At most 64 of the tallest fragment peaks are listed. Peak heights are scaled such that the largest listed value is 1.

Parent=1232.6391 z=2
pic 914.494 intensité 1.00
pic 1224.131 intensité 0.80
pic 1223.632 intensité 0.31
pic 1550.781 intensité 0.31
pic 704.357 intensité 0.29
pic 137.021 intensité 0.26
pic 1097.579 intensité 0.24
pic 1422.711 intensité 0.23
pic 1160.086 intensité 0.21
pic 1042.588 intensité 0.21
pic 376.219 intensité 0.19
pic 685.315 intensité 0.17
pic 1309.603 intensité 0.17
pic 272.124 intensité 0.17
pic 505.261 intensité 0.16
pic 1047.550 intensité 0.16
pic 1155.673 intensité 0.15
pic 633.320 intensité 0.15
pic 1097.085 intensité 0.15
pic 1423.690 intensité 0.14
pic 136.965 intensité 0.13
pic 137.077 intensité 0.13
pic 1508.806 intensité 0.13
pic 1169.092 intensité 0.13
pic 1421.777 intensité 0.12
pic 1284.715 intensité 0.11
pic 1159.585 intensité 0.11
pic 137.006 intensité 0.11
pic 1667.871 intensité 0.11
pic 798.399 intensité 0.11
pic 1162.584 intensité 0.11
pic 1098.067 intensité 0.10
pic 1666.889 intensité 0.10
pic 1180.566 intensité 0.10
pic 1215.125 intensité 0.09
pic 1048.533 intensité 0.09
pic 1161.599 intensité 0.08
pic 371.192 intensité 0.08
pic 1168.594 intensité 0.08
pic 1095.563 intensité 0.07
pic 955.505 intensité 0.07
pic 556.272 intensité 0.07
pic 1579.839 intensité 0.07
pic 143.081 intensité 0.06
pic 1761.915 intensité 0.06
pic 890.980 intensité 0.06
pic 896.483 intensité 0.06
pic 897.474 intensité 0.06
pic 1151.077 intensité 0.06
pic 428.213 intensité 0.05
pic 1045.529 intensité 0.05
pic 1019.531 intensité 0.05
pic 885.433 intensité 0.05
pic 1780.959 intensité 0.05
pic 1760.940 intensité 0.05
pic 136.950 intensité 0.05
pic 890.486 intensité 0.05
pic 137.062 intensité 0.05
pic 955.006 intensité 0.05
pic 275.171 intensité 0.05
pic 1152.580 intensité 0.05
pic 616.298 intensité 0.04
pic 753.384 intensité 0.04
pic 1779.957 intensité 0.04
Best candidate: AAEVGQELSASHELKPIAQETQK
Est. probability: 99%
Formula: C105H174N30O38
Intensity explained: 75%
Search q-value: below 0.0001
Source protein: Uncharacterized protein (Amuc_1099, B2UR40)
Location: 57-79
Organism: Akkermansia muciniphila
Order taken from the database: P16-I17
Fragment assignments: y8 = 914.494 | precursor-NH3++ = 1224.131 | precursor-H2O++ = 1223.632 | b15 = 1550.781 | y6 = 704.357 | y20++ isotope = 1097.579 | b22++ isotope = 1160.086 | y9 = 1042.588 | y3 = 376.219 | b7 = 685.315 | b13 = 1309.603 | b3 = 272.124 | y4 = 505.261 | y19++ = 1047.550 | y10 = 1155.673 | y5 = 633.320 | y20++ = 1097.085 | y13 = 1508.806 | y12 = 1421.777 | y11 = 1284.715 | b22++ = 1159.585 | b8 = 798.399 | y15 = 1666.889 | b12 = 1180.566 | y21++ = 1161.599 | b4 = 371.192 | b21++ = 1095.563 | y17++ isotope = 955.505 | b6 = 556.272 | y14 = 1579.839 | b2 = 143.081 | y8-H2O = 896.483 | y8-NH3 = 897.474 | b22-NH3++ = 1151.077 | b5 = 428.213 | b9 = 885.433 | y16 isotope = 1780.959 | y16++ = 890.486 | y17++ = 955.006 | y2 = 275.171 | y5-NH3 = 616.298 | y16 = 1779.957

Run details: Species sampled: Akkermansia muciniphila ATCC BAA-835. Sample conditions: strain: MucT (ATCC BAA-835); material: cells; medium: basal medium; treatment: vehicle control; time: 21 h. Proteins were subjected to digestion with trypsin. Instrument and fragmentation method: Orbitrap Exploris 480, HCD.